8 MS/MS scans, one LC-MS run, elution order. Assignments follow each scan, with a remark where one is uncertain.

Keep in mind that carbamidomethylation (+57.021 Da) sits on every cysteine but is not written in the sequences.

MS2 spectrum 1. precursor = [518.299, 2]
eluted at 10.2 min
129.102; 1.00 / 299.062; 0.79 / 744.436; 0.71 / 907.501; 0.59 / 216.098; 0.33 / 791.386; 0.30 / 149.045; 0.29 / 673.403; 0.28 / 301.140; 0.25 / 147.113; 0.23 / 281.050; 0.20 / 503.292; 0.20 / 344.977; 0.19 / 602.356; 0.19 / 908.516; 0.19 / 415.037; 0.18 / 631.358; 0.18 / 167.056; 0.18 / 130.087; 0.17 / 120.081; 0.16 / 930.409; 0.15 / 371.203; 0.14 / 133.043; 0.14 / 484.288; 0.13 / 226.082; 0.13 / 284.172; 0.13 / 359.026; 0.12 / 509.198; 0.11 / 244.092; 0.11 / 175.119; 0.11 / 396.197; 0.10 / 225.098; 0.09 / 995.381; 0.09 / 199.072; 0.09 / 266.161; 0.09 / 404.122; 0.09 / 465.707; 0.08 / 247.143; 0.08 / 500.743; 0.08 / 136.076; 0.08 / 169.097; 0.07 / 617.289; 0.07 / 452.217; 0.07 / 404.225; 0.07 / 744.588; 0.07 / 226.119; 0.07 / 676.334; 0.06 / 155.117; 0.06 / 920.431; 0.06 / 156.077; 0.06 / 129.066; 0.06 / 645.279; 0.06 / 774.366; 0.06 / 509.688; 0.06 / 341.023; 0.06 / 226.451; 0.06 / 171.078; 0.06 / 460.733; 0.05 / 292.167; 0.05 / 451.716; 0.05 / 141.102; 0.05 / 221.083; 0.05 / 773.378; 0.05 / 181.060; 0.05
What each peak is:
| m/z | ion |
|---|---|
| 136.08 | Y immonium |
| 175.12 | y1 |
| 292.17 | b2 |
| 404.23 | y4 |
| 503.29 | y5 |
| 602.36 | y6 |
| 673.40 | y7 |
| 744.44 | y8 |
| 907.50 | y9 |
Best match: KYAAVVATGR
Chance of being right: 99%
Calculated monoisotopic mass: 1034.5873 Da
Looks chimeric with: NECFLSHK (2+), giving y1 147.11, b2 244.09, y2 284.17, y3 371.20, b3 404.12, y4 484.29, y5 631.36, y6 791.39, y7 920.43

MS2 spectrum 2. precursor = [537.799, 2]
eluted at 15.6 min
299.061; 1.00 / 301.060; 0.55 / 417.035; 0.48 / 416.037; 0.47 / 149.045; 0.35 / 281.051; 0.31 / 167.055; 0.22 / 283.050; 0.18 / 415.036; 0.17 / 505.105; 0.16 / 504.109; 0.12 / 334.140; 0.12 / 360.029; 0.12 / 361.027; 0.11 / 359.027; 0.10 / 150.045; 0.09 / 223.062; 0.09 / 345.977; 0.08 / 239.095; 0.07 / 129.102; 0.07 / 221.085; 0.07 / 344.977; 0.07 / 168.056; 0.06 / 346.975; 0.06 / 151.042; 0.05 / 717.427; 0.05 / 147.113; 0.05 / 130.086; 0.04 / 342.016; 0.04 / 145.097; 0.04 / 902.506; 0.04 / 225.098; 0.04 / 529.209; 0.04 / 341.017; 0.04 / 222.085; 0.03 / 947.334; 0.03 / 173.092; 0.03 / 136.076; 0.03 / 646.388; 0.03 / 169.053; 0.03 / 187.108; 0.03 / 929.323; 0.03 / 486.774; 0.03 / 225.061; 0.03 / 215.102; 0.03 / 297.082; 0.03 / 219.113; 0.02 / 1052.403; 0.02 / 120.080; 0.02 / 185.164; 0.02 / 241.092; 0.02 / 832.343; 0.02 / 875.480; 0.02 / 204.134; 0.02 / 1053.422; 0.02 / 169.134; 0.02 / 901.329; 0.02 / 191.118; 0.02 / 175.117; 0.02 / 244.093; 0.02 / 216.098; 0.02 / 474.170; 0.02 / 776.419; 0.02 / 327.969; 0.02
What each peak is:
| m/z | ion |
|---|---|
| 145.10 | a2 |
| 173.09 | b2 |
| 175.12 | y1 |
| 646.39 | y6 |
| 717.43 | y7 |
| 902.51 | y9 |
Best match: TAGQATSLAVR
Chance of being right: 60%

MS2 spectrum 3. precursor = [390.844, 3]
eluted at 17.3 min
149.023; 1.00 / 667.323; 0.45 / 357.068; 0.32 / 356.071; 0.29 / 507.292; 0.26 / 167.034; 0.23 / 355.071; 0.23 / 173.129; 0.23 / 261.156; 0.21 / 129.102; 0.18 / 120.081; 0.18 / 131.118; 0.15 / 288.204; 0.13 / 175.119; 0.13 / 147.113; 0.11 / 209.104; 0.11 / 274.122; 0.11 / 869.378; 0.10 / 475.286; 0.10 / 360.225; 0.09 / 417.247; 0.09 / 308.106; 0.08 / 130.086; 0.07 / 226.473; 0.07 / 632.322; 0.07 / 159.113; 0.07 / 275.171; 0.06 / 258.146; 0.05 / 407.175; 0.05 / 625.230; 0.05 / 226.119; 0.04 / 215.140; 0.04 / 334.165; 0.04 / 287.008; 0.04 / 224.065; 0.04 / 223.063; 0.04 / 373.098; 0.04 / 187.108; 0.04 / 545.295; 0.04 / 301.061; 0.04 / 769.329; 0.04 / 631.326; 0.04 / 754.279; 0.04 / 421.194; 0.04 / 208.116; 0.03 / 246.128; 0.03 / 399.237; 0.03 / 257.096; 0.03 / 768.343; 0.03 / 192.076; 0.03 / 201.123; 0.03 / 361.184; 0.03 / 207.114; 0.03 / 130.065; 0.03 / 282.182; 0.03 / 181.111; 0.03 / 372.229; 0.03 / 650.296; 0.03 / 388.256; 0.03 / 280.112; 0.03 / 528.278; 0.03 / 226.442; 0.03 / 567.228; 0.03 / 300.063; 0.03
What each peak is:
| m/z | ion |
|---|---|
| 175.12 | y1 |
| 181.11 | a2 |
| 209.10 | b2 |
| 288.20 | y2 |
| 399.24 | y3-H2O |
| 417.25 | y3 |
| 528.28 | y4-H2O |
| 625.23 | b5 |
| 754.28 | b6 |
Best match: AHWDDEELR
Chance of being right: 90%
Calculated monoisotopic mass: 1169.5102 Da

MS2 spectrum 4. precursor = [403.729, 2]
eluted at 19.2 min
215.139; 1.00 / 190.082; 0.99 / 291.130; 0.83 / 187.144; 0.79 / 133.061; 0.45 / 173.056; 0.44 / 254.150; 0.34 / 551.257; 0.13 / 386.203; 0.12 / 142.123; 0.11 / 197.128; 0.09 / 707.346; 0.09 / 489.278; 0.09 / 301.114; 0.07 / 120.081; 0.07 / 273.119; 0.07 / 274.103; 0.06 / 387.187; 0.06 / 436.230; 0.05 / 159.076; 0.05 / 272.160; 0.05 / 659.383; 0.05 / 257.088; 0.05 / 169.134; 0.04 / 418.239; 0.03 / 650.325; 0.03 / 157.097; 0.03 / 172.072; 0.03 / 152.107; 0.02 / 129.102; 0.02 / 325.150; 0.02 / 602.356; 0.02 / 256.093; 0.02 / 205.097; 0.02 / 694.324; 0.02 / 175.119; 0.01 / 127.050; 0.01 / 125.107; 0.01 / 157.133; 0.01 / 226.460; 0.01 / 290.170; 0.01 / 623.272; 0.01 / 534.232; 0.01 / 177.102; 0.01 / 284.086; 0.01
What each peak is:
| m/z | ion |
|---|---|
| 120.08 | F immonium |
| 175.12 | y1 |
| 177.10 | a2 |
| 205.10 | b2 |
| 418.24 | y4 |
| 489.28 | y5 |
| 602.36 | y6 |
| 659.38 | y7 |
Best match: FGIAATAR
Chance of being right: 70%
Alternatives: FGLAATAR (prob. 20%)

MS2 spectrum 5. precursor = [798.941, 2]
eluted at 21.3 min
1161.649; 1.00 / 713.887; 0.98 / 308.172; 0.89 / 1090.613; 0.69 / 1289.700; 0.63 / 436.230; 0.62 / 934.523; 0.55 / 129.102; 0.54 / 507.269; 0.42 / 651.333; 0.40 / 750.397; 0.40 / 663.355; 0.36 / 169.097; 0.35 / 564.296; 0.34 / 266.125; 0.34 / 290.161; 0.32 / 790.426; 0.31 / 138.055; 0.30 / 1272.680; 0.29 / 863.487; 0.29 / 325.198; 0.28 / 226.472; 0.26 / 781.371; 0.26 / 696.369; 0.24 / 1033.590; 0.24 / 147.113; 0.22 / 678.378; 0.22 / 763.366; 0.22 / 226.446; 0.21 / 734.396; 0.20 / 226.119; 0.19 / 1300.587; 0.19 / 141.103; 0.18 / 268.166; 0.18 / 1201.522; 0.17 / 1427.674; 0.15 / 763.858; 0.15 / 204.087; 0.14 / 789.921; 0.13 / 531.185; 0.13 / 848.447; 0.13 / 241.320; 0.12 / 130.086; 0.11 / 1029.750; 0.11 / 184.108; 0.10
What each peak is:
| m/z | ion |
|---|---|
| 129.10 | y1-H2O |
| 130.09 | y1-NH3 |
| 147.11 | y1 |
| 266.13 | internal HQ |
| 290.16 | b3-H2O |
| 308.17 | b3 |
| 436.23 | b4 |
| 507.27 | b5 |
| 564.30 | b6 |
| 651.33 | y7 |
| 663.36 | b7 |
| 713.89 | y15++ |
| 734.40 | b8 |
| 750.40 | y8 |
| 790.43 | p-NH3++ |
| 863.49 | y9 |
| 934.52 | y10 |
| 1033.59 | b11 |
| 1090.61 | y12 |
| 1161.65 | y13 |
| 1272.68 | y14-NH3 |
| 1289.70 | y14 |
Best match: GLHQAGVAIVSTGSTAK
Chance of being right: 99%
Calculated monoisotopic mass: 1595.8631 Da

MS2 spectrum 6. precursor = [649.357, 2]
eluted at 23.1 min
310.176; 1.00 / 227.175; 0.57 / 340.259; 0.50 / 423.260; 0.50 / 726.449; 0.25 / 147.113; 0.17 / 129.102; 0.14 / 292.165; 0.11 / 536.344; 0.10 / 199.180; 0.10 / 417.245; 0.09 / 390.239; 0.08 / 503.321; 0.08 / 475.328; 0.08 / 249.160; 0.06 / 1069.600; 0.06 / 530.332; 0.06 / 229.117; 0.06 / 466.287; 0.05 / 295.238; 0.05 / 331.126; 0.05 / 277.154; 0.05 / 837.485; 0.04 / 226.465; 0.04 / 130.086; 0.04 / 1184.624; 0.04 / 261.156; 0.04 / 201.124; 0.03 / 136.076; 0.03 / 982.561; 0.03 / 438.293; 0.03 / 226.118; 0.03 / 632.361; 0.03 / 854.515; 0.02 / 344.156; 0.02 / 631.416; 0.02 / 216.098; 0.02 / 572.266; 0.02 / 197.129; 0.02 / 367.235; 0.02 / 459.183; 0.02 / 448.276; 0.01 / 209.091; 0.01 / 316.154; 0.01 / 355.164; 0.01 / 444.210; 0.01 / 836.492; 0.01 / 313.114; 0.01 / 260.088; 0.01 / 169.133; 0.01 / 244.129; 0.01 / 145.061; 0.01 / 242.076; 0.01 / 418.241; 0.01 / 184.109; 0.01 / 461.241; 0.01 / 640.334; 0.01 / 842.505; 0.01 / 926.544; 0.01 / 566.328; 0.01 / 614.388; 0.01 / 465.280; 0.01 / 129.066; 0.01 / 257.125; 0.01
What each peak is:
| m/z | ion |
|---|---|
| 129.10 | y1-H2O |
| 130.09 | y1-NH3 |
| 147.11 | y1 |
| 201.12 | a2 |
| 216.10 | internal SGA |
| 229.12 | b2 |
| 242.08 | internal DSG-H2O |
| 244.13 | y2-NH3 |
| 257.13 | internal GAQ |
| 260.09 | internal DSG |
| 261.16 | y2 |
| 316.15 | b3 |
| 331.13 | internal DSGA |
| 344.16 | internal SGAQ |
| 355.16 | b4-H2O |
| 367.24 | internal PVIG |
| 417.25 | y4 |
| 444.21 | b5 |
| 530.33 | y5 |
| 572.27 | b6 |
| 726.45 | y7 |
| 837.49 | y8-NH3 |
| 854.52 | y8 |
| 982.56 | y10 |
| 1069.60 | y11 |
| 1184.62 | y12 |
Best match: IDSGAQPVIGVNK
Chance of being right: 99%
Calculated monoisotopic mass: 1296.7038 Da

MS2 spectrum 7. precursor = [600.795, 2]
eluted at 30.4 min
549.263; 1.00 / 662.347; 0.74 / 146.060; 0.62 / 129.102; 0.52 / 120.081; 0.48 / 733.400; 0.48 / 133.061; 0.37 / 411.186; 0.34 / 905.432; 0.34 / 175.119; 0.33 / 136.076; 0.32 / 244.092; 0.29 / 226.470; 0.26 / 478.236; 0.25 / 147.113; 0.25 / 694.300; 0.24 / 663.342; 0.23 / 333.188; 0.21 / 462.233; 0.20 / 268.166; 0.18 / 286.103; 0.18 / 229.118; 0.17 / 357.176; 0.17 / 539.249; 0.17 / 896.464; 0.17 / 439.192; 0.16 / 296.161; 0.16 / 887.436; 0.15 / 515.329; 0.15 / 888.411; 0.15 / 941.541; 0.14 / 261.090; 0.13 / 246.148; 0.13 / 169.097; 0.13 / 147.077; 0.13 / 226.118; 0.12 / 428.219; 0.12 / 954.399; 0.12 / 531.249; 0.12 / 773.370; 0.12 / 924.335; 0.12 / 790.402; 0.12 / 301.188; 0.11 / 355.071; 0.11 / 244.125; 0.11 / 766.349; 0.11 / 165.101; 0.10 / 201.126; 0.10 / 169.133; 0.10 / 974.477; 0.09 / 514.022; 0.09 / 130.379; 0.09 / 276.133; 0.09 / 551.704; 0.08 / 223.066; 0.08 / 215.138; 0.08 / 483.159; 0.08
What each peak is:
| m/z | ion |
|---|---|
| 175.12 | y1 |
| 268.17 | a3 |
| 296.16 | b3 |
| 333.19 | y3 |
| 357.18 | internal IDQ |
| 411.19 | b4 |
| 462.23 | y4 |
| 531.25 | y5-H2O |
| 539.25 | b5 |
| 549.26 | y5 |
| 662.35 | y6 |
| 773.37 | y7-NH3 |
| 790.40 | y7 |
| 888.41 | y8-NH3 |
| 905.43 | y8 |
Best match: (-17.03)-QAIDQLSESAR
Chance of being right: 99%
Calculated monoisotopic mass: 1199.5782 Da

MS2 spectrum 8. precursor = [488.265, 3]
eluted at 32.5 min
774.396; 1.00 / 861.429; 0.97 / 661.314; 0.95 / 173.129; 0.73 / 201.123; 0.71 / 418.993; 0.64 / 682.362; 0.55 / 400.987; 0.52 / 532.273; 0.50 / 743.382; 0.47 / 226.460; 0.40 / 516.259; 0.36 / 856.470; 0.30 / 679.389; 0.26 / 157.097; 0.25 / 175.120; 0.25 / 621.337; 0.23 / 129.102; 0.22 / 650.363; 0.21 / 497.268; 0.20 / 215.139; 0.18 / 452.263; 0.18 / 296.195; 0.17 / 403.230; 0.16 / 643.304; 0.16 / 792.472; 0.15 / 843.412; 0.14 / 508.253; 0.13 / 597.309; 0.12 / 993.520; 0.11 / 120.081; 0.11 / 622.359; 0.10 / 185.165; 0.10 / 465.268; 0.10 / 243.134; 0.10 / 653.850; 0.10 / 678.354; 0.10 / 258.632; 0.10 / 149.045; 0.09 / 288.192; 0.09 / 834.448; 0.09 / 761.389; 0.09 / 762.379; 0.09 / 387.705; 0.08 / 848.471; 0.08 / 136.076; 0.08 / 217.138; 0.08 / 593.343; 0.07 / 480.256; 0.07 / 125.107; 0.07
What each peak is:
| m/z | ion |
|---|---|
| 129.10 | a2 |
| 157.10 | b2 |
| 175.12 | y1 |
| 258.63 | y4++ |
| 452.26 | y4-CH4SO |
| 465.27 | b10-H2O++ |
| 497.27 | y9++ |
| 516.26 | y4 |
| 597.31 | y11++ |
| 650.36 | y13-CH4SO++ |
| 653.85 | y12++ |
| 679.39 | y7-CH4SO |
| 682.36 | y13++ |
| 743.38 | y7 |
| 792.47 | y8-CH4SO |
| 834.45 | b9 |
| 856.47 | y8 |
| 993.52 | y9 |
Best match: VGLAEHLGGIPM(+15.99)PR
Chance of being right: 99%
Calculated monoisotopic mass: 1461.7762 Da

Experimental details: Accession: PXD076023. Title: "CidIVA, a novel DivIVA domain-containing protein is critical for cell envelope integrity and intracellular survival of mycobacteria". Sample details: organism: Mycobacterium smegmatis; material: cell lysate immunoprecipitate; treatment: anti-FLAG pull-down; time: 12 h growth. Cleavage enzyme: trypsin. Spectra were acquired by HCD fragmentation; the instrument was orbitrap.